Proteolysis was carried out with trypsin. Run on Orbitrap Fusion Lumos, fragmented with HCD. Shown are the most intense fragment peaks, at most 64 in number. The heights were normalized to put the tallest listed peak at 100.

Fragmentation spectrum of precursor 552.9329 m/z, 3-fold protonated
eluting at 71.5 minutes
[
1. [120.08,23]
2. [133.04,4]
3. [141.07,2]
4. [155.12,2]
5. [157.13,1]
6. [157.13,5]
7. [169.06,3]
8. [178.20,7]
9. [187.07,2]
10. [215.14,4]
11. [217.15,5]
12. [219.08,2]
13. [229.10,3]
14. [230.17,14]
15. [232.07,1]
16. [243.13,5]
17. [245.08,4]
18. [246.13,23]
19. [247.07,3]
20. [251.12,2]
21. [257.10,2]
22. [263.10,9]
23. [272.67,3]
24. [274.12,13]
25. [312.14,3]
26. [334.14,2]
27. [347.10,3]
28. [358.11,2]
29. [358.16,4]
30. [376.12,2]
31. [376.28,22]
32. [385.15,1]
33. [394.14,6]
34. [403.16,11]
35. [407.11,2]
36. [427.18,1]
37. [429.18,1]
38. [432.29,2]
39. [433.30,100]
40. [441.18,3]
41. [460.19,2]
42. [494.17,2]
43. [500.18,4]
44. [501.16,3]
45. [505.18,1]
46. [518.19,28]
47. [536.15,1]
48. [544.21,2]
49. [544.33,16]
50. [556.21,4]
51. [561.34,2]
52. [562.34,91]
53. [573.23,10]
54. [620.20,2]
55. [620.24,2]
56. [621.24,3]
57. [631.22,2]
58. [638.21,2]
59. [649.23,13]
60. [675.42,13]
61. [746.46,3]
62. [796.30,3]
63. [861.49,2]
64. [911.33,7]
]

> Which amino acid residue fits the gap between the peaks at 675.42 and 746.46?
Difference 71.04, in line with alanine (A) (residue mass 71.04).

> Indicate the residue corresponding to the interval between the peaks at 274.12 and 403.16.
Delta = 129.04; match: glutamate (E) (residue mass 129.04).

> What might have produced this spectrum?
1. C(cam)LEDMFDALEGK(tmt) 0.99

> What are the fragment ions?
433.30 -> y2; 562.34 -> y3; 518.19 -> b4; 120.08 -> imm. F; 246.13 -> a2; 376.28 -> y1; 544.33 -> y3-H2O; 230.17 -> whole tag; 649.23 -> b5; 675.42 -> y4; 274.12 -> b2; 403.16 -> b3; 263.10 -> int(FD); 911.33 -> b7; 394.14 -> int(DMF); 243.13 -> int(LE); 217.15 -> y2++; 358.16 -> int(LED); 215.14 -> int(LE-CO); 245.08 -> int(ED); 500.18 -> b4-H2O; 133.04 -> a1; 272.67 -> y3-H2O++; 796.30 -> b6; 621.24 -> a5; 746.46 -> y5; 247.07 -> int(DM); 358.11 -> int(EDM-H2O); 376.12 -> int(EDM); 631.22 -> b5-H2O; 219.08 -> int(DM-CO); 334.14 -> int(FDA); 187.07 -> int(DA); 861.49 -> y6; 385.15 -> b3-H2O